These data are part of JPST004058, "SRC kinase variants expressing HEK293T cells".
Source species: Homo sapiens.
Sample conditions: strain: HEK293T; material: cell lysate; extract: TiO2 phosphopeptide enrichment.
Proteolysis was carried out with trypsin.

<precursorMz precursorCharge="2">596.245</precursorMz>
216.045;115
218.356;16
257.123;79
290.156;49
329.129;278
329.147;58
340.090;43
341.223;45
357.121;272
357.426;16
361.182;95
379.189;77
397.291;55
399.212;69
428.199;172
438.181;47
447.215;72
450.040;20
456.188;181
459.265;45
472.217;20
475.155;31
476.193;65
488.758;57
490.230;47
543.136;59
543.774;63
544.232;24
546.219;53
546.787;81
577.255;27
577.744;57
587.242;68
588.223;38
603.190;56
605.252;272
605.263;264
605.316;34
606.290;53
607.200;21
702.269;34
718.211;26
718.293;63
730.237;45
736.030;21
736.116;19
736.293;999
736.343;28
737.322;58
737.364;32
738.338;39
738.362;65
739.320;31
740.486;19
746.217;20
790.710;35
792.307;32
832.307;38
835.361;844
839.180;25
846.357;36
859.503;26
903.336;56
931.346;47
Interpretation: Y(+79.97)LVMDEADR - 99%
PTMs: phosphorylation on Y1 | Theoretical neutral mass: 1190.4679 Da | Share of listed intensity explained: 59% | Cleavages seen: 5 of 8 | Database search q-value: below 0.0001 | Protein match: Probable ATP-dependent RNA helicase DDX47 (DDX47, Q9H0S4) | Protein's organism: Homo sapiens | Measured neutral mass: 1190.475 Da | Residues whose order the peaks leave open: Y1-L2, A7-R9
Peak annotations:
* 216.045 = a1
* 329.129 = a2
* 357.121 = b2
* 361.182 = y3
* 428.199 = a3
* 438.181 = b3-H2O
* 456.188 = b3
* 472.217 = y4-H2O
* 490.230 = y4
* 587.242 = parent-H2O 2+
* 588.223 = y5-NH3
* 605.252 = y5
* 736.293 = y6
* 835.361 = y7